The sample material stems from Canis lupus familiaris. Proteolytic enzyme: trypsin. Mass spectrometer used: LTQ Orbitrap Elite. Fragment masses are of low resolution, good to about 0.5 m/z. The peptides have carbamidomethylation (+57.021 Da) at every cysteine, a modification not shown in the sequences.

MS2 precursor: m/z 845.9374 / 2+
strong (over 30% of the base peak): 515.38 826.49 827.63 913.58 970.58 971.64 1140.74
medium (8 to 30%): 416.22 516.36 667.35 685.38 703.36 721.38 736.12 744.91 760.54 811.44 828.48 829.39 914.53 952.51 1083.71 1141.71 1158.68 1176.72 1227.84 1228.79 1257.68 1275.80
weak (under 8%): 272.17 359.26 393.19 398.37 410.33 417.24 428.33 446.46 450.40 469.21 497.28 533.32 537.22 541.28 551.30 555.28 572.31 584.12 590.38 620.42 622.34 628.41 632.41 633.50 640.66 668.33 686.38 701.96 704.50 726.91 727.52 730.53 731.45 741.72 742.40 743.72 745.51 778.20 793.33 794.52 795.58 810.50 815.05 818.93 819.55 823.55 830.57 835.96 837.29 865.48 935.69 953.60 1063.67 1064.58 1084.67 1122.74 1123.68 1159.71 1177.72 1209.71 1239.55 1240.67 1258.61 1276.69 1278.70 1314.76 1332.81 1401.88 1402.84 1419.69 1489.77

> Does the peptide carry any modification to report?
No modification to report.

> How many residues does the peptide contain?
18 residues.

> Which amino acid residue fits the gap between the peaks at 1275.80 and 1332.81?
A residue mass of 57.02, that of glycine (G), matches the observed gap of 57.01.

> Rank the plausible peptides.
#1 TTSSSSGLGSPTIVGSPR (99%)

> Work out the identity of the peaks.
416.22 → y4
515.38 → y5
628.41 → y6
826.49 → y8
913.58 → y9
970.58 → y10
1083.71 → y11
1140.74 → y12
1227.84 → y13
744.91 → y16^2
551.30 → b6
721.38 → b8
865.48 → b10
1063.67 → b12
1176.72 → b13
1275.80 → b14
1332.81 → b15
1419.69 → b16
398.37 → y4-H2O
952.51 → y10-H2O
1122.74 → y12-H2O
1209.71 → y13-H2O
736.12 → y16-H2O^2
533.32 → b6-H2O
590.38 → b7-H2O
703.36 → b8-H2O
760.54 → b9-H2O
1158.68 → b13-H2O
1257.68 → b14-H2O
417.24 → y4 M+1
516.36 → y5 M+1
704.50 → b8-H2O M+1
827.63 → y8 M+1
914.53 → y9 M+1
971.64 → y10 M+1
1064.58 → b12 M+1
1084.67 → y11 M+1
1141.71 → y12 M+1
1159.71 → b13-H2O M+1
1177.72 → b13 M+1
1228.79 → y13 M+1
1258.61 → b14-H2O M+1
1276.69 → b14 M+1

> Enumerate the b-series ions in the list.
b6, b8, b10, b12, b13, b14, b15 and b16.

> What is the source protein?
Myeloid associated differentiation marker (MYADM, J9NYK7), residues 13 to 30.

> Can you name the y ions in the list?
y4, y5, y6, y8, y9, y10, y11, y12, y13 and y16.

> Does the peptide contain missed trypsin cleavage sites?
No missed sites.